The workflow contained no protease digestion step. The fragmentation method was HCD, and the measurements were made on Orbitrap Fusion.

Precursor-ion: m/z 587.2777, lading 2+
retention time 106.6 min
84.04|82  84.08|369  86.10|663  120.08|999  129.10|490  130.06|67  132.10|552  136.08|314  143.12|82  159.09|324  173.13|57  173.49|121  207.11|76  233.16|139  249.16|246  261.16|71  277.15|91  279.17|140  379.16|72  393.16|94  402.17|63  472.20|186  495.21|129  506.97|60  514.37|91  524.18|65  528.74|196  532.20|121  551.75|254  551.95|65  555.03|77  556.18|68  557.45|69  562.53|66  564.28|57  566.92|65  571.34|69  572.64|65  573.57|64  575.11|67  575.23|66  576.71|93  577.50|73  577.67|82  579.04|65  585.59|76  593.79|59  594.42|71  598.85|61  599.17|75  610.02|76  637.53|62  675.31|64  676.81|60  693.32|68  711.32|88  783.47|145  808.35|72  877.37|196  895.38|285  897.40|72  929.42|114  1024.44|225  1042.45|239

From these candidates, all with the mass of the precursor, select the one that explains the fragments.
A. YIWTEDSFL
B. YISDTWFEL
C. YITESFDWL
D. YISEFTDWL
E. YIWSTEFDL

Answer: A

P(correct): 0.99
Identified fragments: imm F (120.08) | imm L/I (86.10) | y1+ (132.10) | imm W (159.09) | imm Y (136.08) | b7+ (895.38) | a2+ (249.16) | b8+ (1042.45) | b8-H2O+ (1024.44) | b7-H2O+ (877.37) | y2+ (279.17) | internal WTED (532.20) | b2+ (277.15) | y6+ (711.32) | imm E-H2O (84.04) | b6+ (808.35) | y7+ (897.40) | y2-H2O+ (261.16) | b5+ (693.32) | b5-H2O+ (675.31) | b4+ (564.28)